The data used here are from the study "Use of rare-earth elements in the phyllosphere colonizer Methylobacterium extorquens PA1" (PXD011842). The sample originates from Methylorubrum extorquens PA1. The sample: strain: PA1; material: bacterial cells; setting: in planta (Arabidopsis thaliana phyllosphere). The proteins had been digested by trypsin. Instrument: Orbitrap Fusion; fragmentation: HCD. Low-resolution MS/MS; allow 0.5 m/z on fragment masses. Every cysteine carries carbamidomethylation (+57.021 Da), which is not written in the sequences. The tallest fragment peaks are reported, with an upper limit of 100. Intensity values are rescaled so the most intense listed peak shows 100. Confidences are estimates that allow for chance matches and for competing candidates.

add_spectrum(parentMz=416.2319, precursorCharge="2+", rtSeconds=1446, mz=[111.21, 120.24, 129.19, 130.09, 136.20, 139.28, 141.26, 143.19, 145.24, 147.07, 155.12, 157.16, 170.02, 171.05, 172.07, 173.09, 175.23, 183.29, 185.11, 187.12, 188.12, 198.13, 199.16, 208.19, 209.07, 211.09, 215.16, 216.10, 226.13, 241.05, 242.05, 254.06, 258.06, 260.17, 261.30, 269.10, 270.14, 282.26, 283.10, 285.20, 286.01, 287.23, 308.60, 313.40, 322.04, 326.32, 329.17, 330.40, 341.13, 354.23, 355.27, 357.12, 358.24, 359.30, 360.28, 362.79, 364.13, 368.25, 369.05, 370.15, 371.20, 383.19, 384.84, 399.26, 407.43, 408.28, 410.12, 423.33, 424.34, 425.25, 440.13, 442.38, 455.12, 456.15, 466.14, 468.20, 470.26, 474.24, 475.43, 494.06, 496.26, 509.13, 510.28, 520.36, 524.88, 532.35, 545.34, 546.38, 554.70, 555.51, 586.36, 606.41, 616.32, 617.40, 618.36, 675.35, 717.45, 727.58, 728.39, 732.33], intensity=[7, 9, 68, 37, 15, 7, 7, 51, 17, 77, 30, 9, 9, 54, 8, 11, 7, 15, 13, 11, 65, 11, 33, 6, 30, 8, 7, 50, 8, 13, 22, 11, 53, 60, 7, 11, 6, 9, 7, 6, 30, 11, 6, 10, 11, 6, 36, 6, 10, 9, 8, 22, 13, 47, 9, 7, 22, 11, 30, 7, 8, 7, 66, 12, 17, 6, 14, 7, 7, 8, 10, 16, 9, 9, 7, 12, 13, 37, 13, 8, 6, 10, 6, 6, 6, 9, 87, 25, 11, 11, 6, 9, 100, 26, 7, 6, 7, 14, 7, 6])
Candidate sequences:
* NTAADVLK	99%
Mods: none; Chemical formula: C35H62N10O13; Precursor mass error: -0.6 ppm; Cleavages seen: 6 of 7; Source protein: Glutamine synthetase (glnA, A0A1S1P5A7); Residues: 2-9; Species: Methylorubrum extorquens; Observed mass: 830.449 Da
Ions assigned:
  616.32 y6
  545.34 y5
  147.07 y1
  188.12 a2
  260.17 y2
  216.10 b2
  359.30 y3 or y7²⁺
  474.24 y4
  617.40 y6+i
  546.38 y5+i
  407.43 prec-H2O²⁺
  475.43 y4+i
  269.10 b3-H2O
  198.13 b2-H2O
  341.13 b4-NH3 or y3-H2O
  455.12 b5-H2O
  717.45 y7